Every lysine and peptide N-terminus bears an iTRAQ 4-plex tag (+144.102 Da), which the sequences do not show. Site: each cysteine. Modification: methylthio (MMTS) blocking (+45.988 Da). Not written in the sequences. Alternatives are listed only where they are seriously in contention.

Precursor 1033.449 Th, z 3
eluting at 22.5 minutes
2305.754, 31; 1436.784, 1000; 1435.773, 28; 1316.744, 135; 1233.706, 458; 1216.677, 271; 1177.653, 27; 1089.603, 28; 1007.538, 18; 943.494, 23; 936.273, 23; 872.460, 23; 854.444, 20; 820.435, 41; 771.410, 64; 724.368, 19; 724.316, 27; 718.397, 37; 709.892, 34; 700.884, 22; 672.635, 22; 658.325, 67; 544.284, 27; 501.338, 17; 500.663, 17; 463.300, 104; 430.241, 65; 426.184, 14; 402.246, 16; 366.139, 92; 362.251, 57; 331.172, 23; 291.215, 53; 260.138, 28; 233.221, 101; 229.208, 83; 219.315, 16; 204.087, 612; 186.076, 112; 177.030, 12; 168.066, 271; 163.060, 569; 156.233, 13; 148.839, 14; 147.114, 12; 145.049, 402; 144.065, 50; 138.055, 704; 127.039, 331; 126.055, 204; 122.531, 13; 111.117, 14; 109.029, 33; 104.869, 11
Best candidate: DAVNN(HexNAc2Hex9)ITAK - good, 90%
Formula: C117[13C]6H208N16[15N]2O72; Theoretical neutral mass: 3097.3310 Da; Bonds covered: 8 of 8; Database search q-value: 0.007; Organism: Mus musculus; Measured neutral mass: 3097.325 Da; Order taken from the database: none
Identified fragments: {"y1": 291.22, "y2": 362.25, "y3": 463.30, "b1": 260.14, "b2": 331.17, "b3": 430.24, "b4": 544.28, "b5": 658.33, "b6": 771.41, "b7": 872.46, "b8": 943.49, "b7-H2O": 854.44, "a3": 402.25, "ox HexNAc fragment": 138.06, "ox HexNAc fragment": 144.07, "ox HexNAc-2H2O": 168.07, "ox HexNAc-H2O": 186.08, "ox HexNAc": 204.09, "ox HexHexNAc": 366.14, "Y2(2+)": 820.44, "Y0": 1233.71, "Y1": 1436.78}

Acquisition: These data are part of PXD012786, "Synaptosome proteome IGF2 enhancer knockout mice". Species sampled: Mus musculus. Sample details: strain: 129S1 background; material: striatal synaptosomes; itraq channels: wild type and Igf2 enhancer knockout striatum pools. Proteins were digested with trypsin. Mass spectrometer used: Q Exactive.